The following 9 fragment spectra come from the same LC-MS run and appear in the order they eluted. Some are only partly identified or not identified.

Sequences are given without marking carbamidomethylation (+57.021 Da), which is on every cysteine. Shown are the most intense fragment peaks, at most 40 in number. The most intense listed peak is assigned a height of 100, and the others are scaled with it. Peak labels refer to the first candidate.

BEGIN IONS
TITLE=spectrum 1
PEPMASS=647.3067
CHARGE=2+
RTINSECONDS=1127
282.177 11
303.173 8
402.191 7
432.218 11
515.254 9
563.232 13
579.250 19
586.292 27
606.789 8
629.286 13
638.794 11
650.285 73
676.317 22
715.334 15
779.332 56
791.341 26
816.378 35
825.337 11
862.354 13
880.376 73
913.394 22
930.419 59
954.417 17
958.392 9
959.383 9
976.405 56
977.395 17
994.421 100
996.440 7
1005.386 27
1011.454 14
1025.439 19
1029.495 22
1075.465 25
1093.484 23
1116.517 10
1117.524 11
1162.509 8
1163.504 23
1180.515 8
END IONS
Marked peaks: 282.18 [b3-18], 303.17 [y2], 402.19 [internal SVNT], 432.22 [y3], 515.25 [y4-64], 579.25 [y4], 586.29 [y5-64], 638.79 [prec-17^2], 650.29 [y5], 715.33 [y6-64], 779.33 [y6], 816.38 [y7-64], 862.35 [y7-18], 880.38 [y7], 930.42 [y8-64], 976.41 [y8-18], 977.40 [y8-17], 994.42 [y8], 1075.47 [y9-18], 1093.48 [y9], 1116.52 [y10-64], 1117.52 [y10-64+i], 1162.51 [y10-18], 1163.50 [y10-17], 1180.52 [y10]
Potential peptides: {"LSVNTEAM(ox)EQR": "99%"}
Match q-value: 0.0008

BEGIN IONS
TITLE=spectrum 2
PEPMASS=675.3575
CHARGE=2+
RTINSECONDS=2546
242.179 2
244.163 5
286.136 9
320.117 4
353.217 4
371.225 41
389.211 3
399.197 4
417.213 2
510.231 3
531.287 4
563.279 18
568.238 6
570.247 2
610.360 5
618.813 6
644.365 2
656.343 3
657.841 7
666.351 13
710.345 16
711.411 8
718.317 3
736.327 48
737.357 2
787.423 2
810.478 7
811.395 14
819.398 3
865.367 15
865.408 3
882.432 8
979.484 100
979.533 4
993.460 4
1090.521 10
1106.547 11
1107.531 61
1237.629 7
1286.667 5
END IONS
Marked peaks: 244.16 [y2], 353.22 [b3-18], 371.23 [b3], 417.21 [internal PATF], 563.28 [y5], 618.81 [y11^2], 666.35 [prec-18^2], 710.35 [y6], 787.42 [b7], 811.40 [y7], 865.41 [y8-17], 882.43 [y8], 979.48 [y9], 1090.52 [y10-18], 1106.55 [b10]
Potential peptides: {"LKEPATFFGDPK": "99%"}
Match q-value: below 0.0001 | From protein: Properdin (LOC116055155, A0A8C9YNH6) | Protein positions: 531-542

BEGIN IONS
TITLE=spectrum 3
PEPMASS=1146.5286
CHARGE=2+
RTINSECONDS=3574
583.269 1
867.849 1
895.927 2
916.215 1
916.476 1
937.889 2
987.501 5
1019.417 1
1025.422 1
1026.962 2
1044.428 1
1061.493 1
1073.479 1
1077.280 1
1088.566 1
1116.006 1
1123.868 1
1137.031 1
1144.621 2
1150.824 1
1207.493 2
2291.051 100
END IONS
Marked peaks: 916.48 [y8], 987.50 [y9], 1025.42 [b10-18], 1061.49 [y19^2]
Potential peptides: {"VAATCPDCPAYVALDNAEVQK": "60%"}

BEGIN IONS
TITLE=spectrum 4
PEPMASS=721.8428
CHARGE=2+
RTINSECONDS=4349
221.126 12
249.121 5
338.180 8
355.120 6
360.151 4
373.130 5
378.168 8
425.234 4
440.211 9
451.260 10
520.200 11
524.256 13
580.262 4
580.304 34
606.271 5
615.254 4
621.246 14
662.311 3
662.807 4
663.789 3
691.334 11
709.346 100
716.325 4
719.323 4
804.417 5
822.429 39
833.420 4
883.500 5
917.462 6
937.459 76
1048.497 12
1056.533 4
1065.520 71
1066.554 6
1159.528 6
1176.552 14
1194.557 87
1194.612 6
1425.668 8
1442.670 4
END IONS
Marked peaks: 221.13 [a2], 249.12 [b2], 338.18 [y2], 355.12 [internal EQD-18], 360.15 [b3-18], 373.13 [internal EQD], 378.17 [b3], 451.26 [y3], 520.20 [internal FEQD], 524.26 [y8-18^2], 580.30 [y4], 621.25 [b5], 662.31 [y10-18^2], 662.81 [y10-17^2], 691.33 [y5-18], 709.35 [y5], 716.33 [b6-18], 804.42 [y6-18], 822.43 [y6], 937.46 [y7], 1065.52 [y8], 1176.55 [y9-18], 1194.56 [y9], 1442.67 [prec]
Potential peptides: {"TFEQDIEELYR": "99%"}
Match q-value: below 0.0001 | From protein: Angiotensin-converting enzyme (ace, A0A8C9ZVH2) | Protein positions: 250-260

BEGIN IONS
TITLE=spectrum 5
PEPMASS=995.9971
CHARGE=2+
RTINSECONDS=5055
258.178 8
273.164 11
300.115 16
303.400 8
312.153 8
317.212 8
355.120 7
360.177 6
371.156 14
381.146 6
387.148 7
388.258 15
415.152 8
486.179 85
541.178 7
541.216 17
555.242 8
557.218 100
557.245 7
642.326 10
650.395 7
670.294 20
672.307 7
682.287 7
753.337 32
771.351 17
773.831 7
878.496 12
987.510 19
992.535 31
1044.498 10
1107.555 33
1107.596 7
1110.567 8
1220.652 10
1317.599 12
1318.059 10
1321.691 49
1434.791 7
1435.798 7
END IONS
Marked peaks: 670.29 [y5], 753.34 [y6-18], 771.35 [y6], 987.51 [prec-17^2], 1107.60 [b10], 1220.65 [b11], 1321.69 [b12]
Potential peptides: {"HQLSRRTGGNLTWHDGR": "60%"}

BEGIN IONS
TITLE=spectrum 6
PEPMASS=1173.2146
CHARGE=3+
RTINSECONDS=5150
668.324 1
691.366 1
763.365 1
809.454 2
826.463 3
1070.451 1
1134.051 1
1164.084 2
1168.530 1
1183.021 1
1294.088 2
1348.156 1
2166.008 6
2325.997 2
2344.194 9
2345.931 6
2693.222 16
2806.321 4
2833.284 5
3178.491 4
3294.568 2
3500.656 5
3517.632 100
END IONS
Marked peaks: 668.32 [b7-17], 1294.09 [y22^2], 2833.28 [y24], 3517.63 [prec]
Potential peptides: {"VGTAENIFVECQDCTGENILVDINVMNHPTK": "60%"}

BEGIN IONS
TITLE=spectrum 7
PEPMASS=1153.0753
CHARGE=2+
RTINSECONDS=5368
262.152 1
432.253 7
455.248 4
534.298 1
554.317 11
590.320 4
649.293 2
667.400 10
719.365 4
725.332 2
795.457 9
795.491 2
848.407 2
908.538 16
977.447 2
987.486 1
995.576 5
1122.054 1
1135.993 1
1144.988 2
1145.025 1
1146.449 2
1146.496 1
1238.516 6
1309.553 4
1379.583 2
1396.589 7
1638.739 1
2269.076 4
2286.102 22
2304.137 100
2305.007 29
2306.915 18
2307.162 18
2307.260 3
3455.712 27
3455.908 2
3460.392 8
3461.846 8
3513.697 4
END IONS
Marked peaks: 262.15 [y2], 432.25 [y4], 590.32 [y6], 719.37 [y7], 848.41 [y8], 977.45 [y9], 1238.52 [y11], 1309.55 [y12], 1379.58 [y13-17], 1396.59 [y13]
Potential peptides: {"ALRDVLQLSANM(ox)EEEGTGISR": "90%"}
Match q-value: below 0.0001

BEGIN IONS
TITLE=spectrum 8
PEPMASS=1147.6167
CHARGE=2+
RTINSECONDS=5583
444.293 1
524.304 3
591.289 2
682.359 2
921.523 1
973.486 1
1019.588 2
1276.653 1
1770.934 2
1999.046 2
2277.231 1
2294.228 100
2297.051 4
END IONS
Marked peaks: 444.29 [y4], 524.30 [b5], 1019.59 [b9], 1770.93 [y16], 1999.05 [y18], 2294.23 [prec]
Potential peptides: {"VPVLDPLWVGQSVTTEEGLVR": "60%"}

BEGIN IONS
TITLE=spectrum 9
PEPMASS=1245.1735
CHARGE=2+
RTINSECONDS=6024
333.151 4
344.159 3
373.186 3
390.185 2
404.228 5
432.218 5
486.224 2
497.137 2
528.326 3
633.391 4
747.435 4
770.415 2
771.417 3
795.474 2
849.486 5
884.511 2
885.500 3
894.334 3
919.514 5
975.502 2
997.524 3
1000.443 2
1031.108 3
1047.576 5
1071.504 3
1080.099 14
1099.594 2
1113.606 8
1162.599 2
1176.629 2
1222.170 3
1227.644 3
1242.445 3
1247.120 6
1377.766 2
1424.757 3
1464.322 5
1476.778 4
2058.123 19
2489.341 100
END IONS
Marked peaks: 333.15 [b3], 404.23 [a4], 432.22 [b4], 633.39 [y5], 747.44 [y6], 770.42 [b7], 919.51 [y8], 997.52 [b9-17], 1047.58 [y10], 1113.61 [b10], 1162.60 [y11], 1424.76 [b13-18], 2058.12 [y19], 2489.34 [prec]
Potential peptides: {"AFNVPQILMVITDGAATNPYILK": "90%"}
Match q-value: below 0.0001 | From protein: VWFA domain-containing protein (A0A8C9XHF1) | Protein positions: 1092-1114

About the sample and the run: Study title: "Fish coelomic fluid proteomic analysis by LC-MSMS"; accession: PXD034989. Digest: trypsin. MS instrument: timsTOF Pro.